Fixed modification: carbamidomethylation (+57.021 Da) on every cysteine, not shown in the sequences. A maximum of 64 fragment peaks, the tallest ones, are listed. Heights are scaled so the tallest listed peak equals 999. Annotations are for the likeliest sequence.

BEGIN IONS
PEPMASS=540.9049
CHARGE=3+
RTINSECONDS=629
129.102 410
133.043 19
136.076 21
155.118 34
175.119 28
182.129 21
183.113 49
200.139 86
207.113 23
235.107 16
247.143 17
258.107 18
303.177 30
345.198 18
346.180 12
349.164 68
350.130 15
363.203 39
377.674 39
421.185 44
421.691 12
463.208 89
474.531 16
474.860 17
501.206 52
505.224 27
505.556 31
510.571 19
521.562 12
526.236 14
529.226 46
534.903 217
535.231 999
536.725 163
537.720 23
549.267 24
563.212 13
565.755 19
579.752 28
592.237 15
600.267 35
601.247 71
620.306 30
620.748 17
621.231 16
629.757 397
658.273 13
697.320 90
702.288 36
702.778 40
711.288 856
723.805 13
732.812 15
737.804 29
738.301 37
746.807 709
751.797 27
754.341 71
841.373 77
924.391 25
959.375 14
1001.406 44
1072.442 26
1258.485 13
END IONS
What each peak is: 175.119 is y1 +R, 303.177 is y2 +Q, 463.208 is y3 +C, 600.267 is y4 +H, 697.320 is y5 +P, 349.164 is y5^2+, 754.341 is y6 +G, 377.674 is y6^2+, 841.373 is y7 +S, 1001.406 is y8 +C, 501.206 is y8^2+, 1072.442 is y9 +A, 536.725 is y9^2+, 601.247 is y10^2+ +E, 629.757 is y11^2+ +G, 711.288 is y12^2+ +Y, 474.531 is y12^3+, 746.807 is y13^2+ +A, 200.139 is b2 +KA, 363.203 is b3 +Y, 549.267 is b5 +GE, 620.306 is b6 +A, 924.391 is b9 +CSG, 579.752 is b11^2+ +PH, 723.805 is b13^2+ +CQ, 592.237 is y10-H2O^2+, 620.748 is y11-H2O^2+, 702.288 is y12-H2O^2+, 702.778 is y12-NH3^2+, 737.804 is y13-H2O^2+, 182.129 is b2-H2O, 183.113 is b2-NH3, 346.180 is b3-NH3, 534.903 is parent-H2O^3+, 535.231 is parent-NH3^3+, 207.113 is internal AY-CO, 235.107 is internal AY, 258.107 is internal GEA, 133.043 is imm. C(cam), 136.076 is imm. Y, 738.301 is y13-H2O^2+ iso1
Possible sequences:
- KAYGEACSGPHCQR [99%]
Mods: only the fixed ones; Formula: C65H101N23O22S2; Precursor error: -0.3 ppm; Bonds covered: 13 of 13; Neutral mass: 1619.693 Da

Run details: Sample conditions: run type: standard. Fragmentation method: HCD. Source: synthetic peptides.